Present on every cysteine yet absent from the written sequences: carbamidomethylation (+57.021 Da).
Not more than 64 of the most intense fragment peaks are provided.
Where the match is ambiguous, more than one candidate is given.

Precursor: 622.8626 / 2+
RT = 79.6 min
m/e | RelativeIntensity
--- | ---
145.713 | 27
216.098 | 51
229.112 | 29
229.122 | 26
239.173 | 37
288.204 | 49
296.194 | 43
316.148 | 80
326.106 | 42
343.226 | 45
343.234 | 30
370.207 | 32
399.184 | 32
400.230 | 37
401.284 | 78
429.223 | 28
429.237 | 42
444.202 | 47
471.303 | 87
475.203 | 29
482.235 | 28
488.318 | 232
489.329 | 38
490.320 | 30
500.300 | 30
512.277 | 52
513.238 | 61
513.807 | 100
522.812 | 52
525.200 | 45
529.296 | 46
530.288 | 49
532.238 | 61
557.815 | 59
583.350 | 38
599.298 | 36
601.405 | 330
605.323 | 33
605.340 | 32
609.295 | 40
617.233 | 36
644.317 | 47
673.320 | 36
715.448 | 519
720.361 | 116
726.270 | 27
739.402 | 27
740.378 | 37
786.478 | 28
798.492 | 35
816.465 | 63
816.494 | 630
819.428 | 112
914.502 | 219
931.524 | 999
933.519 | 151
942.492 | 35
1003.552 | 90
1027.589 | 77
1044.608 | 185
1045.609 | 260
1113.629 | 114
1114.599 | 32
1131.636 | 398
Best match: ISLDTNLSLIR, confident
Mods: none
Molecular formula: C54H97N15O18
Calculated monoisotopic mass: 1243.7136 Da
Precursor mass error: -2.4 ppm
Explained intensity: 69%
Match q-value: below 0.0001
From protein: Vacuolar transporter chaperone complex subunit 4 (vtc4, P78810)
Organism: Schizosaccharomyces pombe
Observed mass: 1243.711 Da
Assigned peaks: {"216.10": "int(TN)", "288.20": "y2", "296.19": "b3-H2O", "400.23": "y7-NH3++", "401.28": "y3", "429.24": "b4", "488.32": "y4", "512.28": "b5-H2O", "513.81": "y9-H2O++", "522.81": "y9++", "530.29": "b5", "557.82": "y10-NH3++", "601.41": "y5", "644.32": "b6", "715.45": "y6", "739.40": "b7-H2O", "740.38": "b7-NH3", "798.49": "y7-H2O", "816.49": "y7", "914.50": "y8-NH3", "931.52": "y8", "1027.59": "y9-NH3", "1044.61": "y9", "1113.63": "y10-H2O", "1114.60": "y10-NH3", "1131.64": "y10"}

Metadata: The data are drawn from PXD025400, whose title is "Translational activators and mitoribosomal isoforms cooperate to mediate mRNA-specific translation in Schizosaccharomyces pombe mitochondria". Taxonomy: Schizosaccharomyces pombe 927. Sample conditions: material: mitochondria; extract: anti-cMyc immunoprecipitate. Proteins were proteolysed with trypsin. Tandem mass spectra were obtained on timsTOF Pro.